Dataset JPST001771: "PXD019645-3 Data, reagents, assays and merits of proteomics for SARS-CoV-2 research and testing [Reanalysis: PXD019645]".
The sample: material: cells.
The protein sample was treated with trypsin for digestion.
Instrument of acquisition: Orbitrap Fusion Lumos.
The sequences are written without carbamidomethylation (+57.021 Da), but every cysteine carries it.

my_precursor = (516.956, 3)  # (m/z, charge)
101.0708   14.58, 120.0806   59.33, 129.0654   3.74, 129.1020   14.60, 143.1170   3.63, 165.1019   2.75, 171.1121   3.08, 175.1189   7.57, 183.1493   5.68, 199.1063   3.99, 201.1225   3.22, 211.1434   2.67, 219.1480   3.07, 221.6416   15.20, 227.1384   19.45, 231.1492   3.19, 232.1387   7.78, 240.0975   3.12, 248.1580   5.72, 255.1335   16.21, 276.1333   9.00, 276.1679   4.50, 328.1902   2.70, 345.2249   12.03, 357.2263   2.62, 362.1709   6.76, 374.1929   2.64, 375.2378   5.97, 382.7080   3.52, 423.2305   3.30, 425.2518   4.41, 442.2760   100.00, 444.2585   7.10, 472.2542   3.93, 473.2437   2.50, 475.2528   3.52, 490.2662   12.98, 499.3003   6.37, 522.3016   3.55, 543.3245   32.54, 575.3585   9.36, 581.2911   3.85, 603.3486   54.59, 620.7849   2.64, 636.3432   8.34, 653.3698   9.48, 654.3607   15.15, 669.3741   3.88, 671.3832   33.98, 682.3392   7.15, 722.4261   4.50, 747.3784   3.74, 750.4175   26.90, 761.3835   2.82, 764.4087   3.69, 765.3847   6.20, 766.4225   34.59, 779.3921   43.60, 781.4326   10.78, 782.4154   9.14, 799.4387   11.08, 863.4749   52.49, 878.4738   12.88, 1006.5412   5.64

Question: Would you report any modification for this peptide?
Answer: No, none.

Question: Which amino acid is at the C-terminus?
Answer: It is arginine (R).

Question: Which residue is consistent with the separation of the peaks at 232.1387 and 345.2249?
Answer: The residue matching the gap of 113.0862 is leucine or isoleucine (L/I), residue mass 113.0841.

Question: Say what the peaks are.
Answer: 101.0708 is imm Q | 120.0806 is imm F | 143.1170 is internal-LG-CO | 171.1121 is internal-LG | 175.1189 is y1 | 183.1493 is internal-PL-CO | 199.1063 is internal-TP | 211.1434 is internal-PL | 221.6416 is y4 2+ | 232.1387 is y2 | 276.1333 is internal-FQ | 276.1679 is b2 | 345.2249 is y3 | 357.2263 is b3-H2O | 362.1709 is internal-FVD | 375.2378 is b3 | 425.2518 is y4-NH3 | 442.2760 is y4 | 472.2542 is b4-H2O | 473.2437 is b4-NH3 | 475.2528 is internal-FVDI | 490.2662 is b4 | 543.3245 is y5 | 603.3486 is b5 | 653.3698 is y6-H2O | 654.3607 is y6-NH3 | 671.3832 is y6 | 722.4261 is a6 | 750.4175 is b6 | 781.4326 is y7-H2O | 782.4154 is y7-NH3 | 799.4387 is y7 | 878.4738 is b7 | 1006.5412 is b8

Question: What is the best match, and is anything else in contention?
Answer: KFVDIFQQTPLGR
Chance of being right: 99%

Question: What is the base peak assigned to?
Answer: What appears at m/z 442.2760 is y4, namely the last 4 residues (PLGR), charge 1+.